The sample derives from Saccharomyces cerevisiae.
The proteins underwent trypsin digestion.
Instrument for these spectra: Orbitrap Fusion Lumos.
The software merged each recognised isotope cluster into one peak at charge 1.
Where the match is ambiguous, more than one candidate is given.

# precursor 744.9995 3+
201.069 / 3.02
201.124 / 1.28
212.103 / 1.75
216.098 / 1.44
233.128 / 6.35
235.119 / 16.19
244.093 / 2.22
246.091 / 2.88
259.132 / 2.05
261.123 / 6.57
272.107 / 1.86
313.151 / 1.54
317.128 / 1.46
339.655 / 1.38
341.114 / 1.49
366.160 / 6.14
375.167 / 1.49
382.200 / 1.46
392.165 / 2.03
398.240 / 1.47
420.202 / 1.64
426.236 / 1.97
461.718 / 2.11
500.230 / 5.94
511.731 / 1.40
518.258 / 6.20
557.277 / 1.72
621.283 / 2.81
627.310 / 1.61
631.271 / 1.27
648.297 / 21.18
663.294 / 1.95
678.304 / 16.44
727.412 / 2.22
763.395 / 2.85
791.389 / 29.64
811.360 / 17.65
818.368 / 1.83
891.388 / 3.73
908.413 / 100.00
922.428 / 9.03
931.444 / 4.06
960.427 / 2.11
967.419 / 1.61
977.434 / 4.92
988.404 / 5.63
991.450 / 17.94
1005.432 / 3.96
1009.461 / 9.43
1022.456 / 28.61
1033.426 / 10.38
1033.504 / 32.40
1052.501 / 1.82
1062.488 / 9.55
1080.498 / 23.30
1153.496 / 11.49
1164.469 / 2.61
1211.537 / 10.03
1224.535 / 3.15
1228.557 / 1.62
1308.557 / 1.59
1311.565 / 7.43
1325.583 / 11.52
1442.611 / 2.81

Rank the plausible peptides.
PHMPSAGIMSAMNPYMPMNR (firm)

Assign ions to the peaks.
| m/z | ion |
|---|---|
| 212.103 | NP internal |
| 216.098 | SAG internal |
| 233.128 | PY-CO internal |
| 235.119 | b2 |
| 246.091 | MN internal |
| 259.132 | y4(2+) |
| 261.123 | PY internal |
| 313.151 | PSAG internal |
| 317.128 | AMN internal |
| 339.655 | b7(2+) |
| 366.160 | b3 |
| 375.167 | NPY internal |
| 392.165 | PYM internal |
| 420.202 | y3 |
| 426.236 | PSAGI internal |
| 461.718 | b9(2+) |
| 500.230 | y4-NH3 |
| 511.731 | y8(2+) |
| 557.277 | PSAGIM internal |
| 621.283 | b6 |
| 631.271 | y5-NH3 |
| 648.297 | y5 |
| 663.294 | b13(2+) |
| 678.304 | b7 |
| 763.395 | a8 |
| 791.389 | b8 |
| 811.360 | y6 |
| 891.388 | y7-NH3 |
| 908.413 | y7 |
| 922.428 | b9 |
| 991.450 | b10-H2O |
| 1005.432 | y8-NH3 |
| 1009.461 | b10 |
| 1022.456 | y8 |
| 1052.501 | a11 |
| 1062.488 | b11-H2O |
| 1080.498 | b11 |
| 1153.496 | y9 |
| 1211.537 | b12 |
| 1224.535 | y10 |
| 1308.557 | b13-NH3 |
| 1311.565 | y11 |
| 1325.583 | b13 |
| 1442.611 | y12 |

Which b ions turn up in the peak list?
b2, b3, b6, b7, b8, b9, b10, b11, b12 and b13.

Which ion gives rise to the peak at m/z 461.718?
The peak at m/z 461.718 is the ion b9(2+), which here means the first 9 residues (PHMPSAGIM), charge 2+.

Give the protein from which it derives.
Down-regulator of invasive growth 1 (DIG1, Q03063), residues 181 to 200.